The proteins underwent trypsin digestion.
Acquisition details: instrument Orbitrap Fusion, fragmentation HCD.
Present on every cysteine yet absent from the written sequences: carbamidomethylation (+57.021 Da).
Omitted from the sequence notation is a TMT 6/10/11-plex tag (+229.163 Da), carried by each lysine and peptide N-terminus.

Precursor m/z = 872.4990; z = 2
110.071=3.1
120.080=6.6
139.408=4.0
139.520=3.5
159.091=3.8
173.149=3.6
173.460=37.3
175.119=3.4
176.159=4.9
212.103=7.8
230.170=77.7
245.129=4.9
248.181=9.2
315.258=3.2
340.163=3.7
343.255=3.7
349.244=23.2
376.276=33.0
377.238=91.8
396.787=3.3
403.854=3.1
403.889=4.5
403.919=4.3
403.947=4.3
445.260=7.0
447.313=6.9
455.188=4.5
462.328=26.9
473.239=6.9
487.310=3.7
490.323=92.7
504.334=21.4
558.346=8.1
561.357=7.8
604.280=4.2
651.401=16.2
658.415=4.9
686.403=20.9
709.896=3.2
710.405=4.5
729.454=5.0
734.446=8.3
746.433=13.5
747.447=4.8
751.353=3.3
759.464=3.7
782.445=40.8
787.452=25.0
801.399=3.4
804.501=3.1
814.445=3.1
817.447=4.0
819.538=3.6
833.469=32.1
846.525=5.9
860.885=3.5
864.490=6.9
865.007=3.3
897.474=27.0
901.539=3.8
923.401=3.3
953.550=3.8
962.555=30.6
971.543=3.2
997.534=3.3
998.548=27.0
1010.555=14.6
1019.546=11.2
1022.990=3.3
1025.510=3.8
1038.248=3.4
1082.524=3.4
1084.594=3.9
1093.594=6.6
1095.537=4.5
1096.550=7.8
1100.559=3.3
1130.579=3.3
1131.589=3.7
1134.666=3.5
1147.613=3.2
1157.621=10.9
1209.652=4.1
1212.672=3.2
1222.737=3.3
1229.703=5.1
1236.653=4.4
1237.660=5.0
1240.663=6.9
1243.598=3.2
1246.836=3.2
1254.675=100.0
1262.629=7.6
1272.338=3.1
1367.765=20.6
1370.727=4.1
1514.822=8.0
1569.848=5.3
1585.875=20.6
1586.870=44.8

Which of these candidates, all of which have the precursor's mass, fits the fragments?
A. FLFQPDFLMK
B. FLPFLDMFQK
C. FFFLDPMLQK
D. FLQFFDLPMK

Result: B, FLPFLDMFQK.

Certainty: near certain
Interpreted peaks: {"120.080": "imm F", "230.170": "tag ion", "245.129": "int PF", "349.244": "a1", "376.276": "y1", "377.238": "b1", "462.328": "a2", "473.239": "int PFLD", "487.310": "y2-NH3", "490.323": "b2", "504.334": "y2", "604.280": "int PFLDM", "651.401": "y3", "734.446": "b4", "751.353": "int PFLDMF", "782.445": "y4", "897.474": "y5", "962.555": "b6", "1010.555": "y6", "1093.594": "b7", "1157.621": "y7", "1212.672": "a8", "1236.653": "y8-H2O", "1237.660": "y8-H2O 13C", "1240.663": "b8", "1254.675": "y8", "1367.765": "y9"}